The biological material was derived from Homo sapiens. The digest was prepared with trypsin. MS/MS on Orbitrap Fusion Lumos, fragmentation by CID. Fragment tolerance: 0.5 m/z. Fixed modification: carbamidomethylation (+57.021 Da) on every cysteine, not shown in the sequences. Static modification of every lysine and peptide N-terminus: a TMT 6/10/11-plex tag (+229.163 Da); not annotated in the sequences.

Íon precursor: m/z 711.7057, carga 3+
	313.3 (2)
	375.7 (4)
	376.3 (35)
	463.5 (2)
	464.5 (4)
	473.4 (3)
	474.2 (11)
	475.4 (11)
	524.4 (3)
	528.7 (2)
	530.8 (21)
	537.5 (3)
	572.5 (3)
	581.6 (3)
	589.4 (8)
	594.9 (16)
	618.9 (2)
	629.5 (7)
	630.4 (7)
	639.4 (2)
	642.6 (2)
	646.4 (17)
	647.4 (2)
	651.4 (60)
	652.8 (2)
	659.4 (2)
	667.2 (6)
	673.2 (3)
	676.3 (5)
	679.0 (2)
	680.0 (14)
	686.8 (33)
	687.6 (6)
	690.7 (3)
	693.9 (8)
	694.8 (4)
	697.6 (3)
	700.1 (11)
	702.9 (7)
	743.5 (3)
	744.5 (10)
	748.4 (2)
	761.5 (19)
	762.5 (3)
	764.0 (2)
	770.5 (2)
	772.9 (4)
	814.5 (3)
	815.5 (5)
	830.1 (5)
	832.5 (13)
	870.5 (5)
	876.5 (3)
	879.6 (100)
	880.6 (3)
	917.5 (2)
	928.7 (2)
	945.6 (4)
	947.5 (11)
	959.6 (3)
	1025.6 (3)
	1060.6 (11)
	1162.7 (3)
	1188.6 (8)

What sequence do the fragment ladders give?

Given a precursor m/z of 711.7057 and a charge of 3+, the neutral mass equals 2132.095 Da.

y ladder, starting at 19.018 for water plus a proton, read from the C-terminus:
y1 376.3: +357.3 = K(+229.16)
y2 475.4: +99.1 = V
y3 589.4: +114.0 = N
y4 646.4: +57.0 = G
y5 761.5: +115.1 = D
y6 832.5: +71.0 = A
y7 945.6: +113.1 = L/I
Interval from the last y ion to the full peptide (MH+): 1187.5 = an unread stretch

Here is the b series, read from the N-terminus and starting from a proton (1.007):
b 748.4: +747.4 = an unread stretch
b 876.5: +128.1 = Q
b 947.5: +71.0 = A
b 1060.6: +113.1 = L/I
b 1188.6: +128.0 = Q

The steps fix {747.4}QALQLADGNVK, where a mass stands for residues that they leave open. I and L are not distinguished.

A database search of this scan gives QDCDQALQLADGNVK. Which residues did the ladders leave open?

- (tmt)-QDC(cam)D: calculated 747.306, observed 747.4
Its calculated mass is 2132.094 Da, and the precursor gives 2132.095.

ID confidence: near certain
Assignments:
879.6: b14^2
651.4: b9^2
376.3: y1
686.8: b10^2
530.8: b7^2
761.5: y5
646.4: y4
594.9: b8^2
832.5: y6
1060.6: b7
475.4: y2
947.5: b6
474.2: b6^2
744.5: b11^2 or y5-NH3
589.4: y3
1188.6: b8
815.5: y6-NH3
945.6: y7
814.5: y6-H2O
876.5: b5
743.5: y5-H2O
762.5: y5 iso1
537.5: y8^2
647.4: y4 iso1
748.4: b4